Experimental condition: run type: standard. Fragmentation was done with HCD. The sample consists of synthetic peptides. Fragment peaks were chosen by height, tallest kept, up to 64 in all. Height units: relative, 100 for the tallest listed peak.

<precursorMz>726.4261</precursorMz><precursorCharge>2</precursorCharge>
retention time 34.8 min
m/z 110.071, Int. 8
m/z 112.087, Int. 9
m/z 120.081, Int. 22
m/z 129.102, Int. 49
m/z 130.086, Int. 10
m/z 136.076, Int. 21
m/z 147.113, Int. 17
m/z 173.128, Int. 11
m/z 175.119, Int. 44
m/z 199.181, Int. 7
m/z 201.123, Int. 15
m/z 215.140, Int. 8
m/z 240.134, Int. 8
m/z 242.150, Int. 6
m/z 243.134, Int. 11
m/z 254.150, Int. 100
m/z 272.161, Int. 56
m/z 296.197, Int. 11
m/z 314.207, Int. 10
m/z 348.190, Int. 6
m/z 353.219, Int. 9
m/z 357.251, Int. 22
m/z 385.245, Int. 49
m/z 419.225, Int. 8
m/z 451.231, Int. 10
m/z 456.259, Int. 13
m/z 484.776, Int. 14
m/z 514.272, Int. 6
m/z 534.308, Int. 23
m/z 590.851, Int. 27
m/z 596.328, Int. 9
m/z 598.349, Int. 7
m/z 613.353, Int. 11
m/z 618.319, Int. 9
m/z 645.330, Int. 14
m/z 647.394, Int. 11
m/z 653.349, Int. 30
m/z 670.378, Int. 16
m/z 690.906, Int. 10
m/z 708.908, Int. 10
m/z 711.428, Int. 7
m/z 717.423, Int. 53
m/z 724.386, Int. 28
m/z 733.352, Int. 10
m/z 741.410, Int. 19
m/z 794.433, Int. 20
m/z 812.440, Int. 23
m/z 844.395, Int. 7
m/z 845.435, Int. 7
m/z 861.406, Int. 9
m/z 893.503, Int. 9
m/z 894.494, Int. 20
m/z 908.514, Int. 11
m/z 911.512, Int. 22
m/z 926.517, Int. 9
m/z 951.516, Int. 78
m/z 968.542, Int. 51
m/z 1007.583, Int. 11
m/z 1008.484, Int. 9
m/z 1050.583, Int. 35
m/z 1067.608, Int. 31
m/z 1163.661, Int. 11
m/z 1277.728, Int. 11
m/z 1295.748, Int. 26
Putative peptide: ASLLVGGLAGPGGARR
Chance of being right: 0.99
Mods: none
Molecular formula: C62H110N22O18
Calculated monoisotopic mass: 1450.8368 Da
Mass error: +0.6 ppm
Share of listed intensity explained: 70%
Cleavages seen: 12 of 15
Order not fixed by the main ion series: P11-G13, A14-R15
Peak labels:
m/z 110.071, Int. 8 (n/a)
m/z 112.087, Int. 9 (immonium R-NH3)
m/z 120.081, Int. 22 (n/a)
m/z 129.102, Int. 49 (n/a)
m/z 130.086, Int. 10 (n/a)
m/z 136.076, Int. 21 (n/a)
m/z 147.113, Int. 17 (n/a)
m/z 173.128, Int. 11 (internal-SL-CO)
m/z 175.119, Int. 44 (y1)
m/z 199.181, Int. 7 (n/a)
m/z 201.123, Int. 15 (internal-SL)
m/z 215.140, Int. 8 (n/a)
m/z 240.134, Int. 8 (n/a)
m/z 242.150, Int. 6 (internal-GLA)
m/z 243.134, Int. 11 (n/a)
m/z 254.150, Int. 100 (b3-H2O)
m/z 272.161, Int. 56 (b3)
m/z 296.197, Int. 11 (internal-SLL-H2O)
m/z 314.207, Int. 10 (internal-SLL)
m/z 348.190, Int. 6 (n/a)
m/z 353.219, Int. 9 (n/a)
m/z 357.251, Int. 22 (a4)
m/z 385.245, Int. 49 (b4)
m/z 419.225, Int. 8 (n/a)
m/z 451.231, Int. 10 (n/a)
m/z 456.259, Int. 13 (y10++)
m/z 484.776, Int. 14 (y11++)
m/z 514.272, Int. 6 (n/a)
m/z 534.308, Int. 23 (y12++)
m/z 590.851, Int. 27 (y13++)
m/z 596.328, Int. 9 (y6-NH3)
m/z 598.349, Int. 7 (b7)
m/z 613.353, Int. 11 (y6)
m/z 618.319, Int. 9 (n/a)
m/z 645.330, Int. 14 (n/a)
m/z 647.394, Int. 11 (y14++)
m/z 653.349, Int. 30 (y7-NH3)
m/z 670.378, Int. 16 (y7)
m/z 690.906, Int. 10 (y15++)
m/z 708.908, Int. 10 (n/a)
m/z 711.428, Int. 7 (b8)
m/z 717.423, Int. 53 (precursor-H2O++)
m/z 724.386, Int. 28 (y8-NH3)
m/z 733.352, Int. 10 (n/a)
m/z 741.410, Int. 19 (y8)
m/z 794.433, Int. 20 (n/a)
m/z 812.440, Int. 23 (n/a)
m/z 844.395, Int. 7 (n/a)
m/z 845.435, Int. 7 (n/a)
m/z 861.406, Int. 9 (n/a)
m/z 893.503, Int. 9 (n/a)
m/z 894.494, Int. 20 (y10-NH3)
m/z 908.514, Int. 11 (n/a)
m/z 911.512, Int. 22 (y10)
m/z 926.517, Int. 9 (n/a)
m/z 951.516, Int. 78 (y11-NH3)
m/z 968.542, Int. 51 (y11)
m/z 1007.583, Int. 11 (n/a)
m/z 1008.484, Int. 9 (n/a)
m/z 1050.583, Int. 35 (b13)
m/z 1067.608, Int. 31 (y12)
m/z 1163.661, Int. 11 (y13-NH3)
m/z 1277.728, Int. 11 (b15)
m/z 1295.748, Int. 26 (n/a)